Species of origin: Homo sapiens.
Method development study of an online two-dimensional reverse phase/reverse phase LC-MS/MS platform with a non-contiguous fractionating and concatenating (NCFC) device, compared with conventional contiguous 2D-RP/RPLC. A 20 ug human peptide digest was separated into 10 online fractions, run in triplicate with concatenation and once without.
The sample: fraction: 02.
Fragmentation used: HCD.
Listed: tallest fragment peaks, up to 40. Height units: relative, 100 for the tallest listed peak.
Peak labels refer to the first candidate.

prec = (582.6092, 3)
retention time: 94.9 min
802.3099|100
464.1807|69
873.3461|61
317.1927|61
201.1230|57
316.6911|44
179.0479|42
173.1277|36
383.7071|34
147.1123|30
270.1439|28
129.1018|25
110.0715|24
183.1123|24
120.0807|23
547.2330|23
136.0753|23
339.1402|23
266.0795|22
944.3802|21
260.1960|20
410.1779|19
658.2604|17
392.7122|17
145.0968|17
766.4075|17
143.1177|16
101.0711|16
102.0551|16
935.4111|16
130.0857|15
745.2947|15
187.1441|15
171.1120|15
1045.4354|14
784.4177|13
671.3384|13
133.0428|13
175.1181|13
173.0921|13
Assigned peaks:
ion	m/z
y1+ +C(+57.02)	179.05
y2+ +S	266.08
y4+ +PT	464.18
y6+ +GH	658.26
y7+ +S	745.29
y8+ +G	802.31
y9+ +A	873.35
y10+ +A	944.38
y11+ +T	1045.44
b2+ +IS	201.12
b2-H2O+	183.11
b3-H2O+	270.14
b8-H2O+	784.42
a2+	173.13
internal AT-CO	145.10
internal AT	173.09
internal GSGH	339.14
Imm-Q	101.07
Imm-H	110.07
Imm-C(cam)	133.04
Best candidate: ISSIQATTAAGSGHPTSC(+57.02), probability 0.99
Mass error: +0.4 ppm; Source protein: Transketolase (TKT, P29401)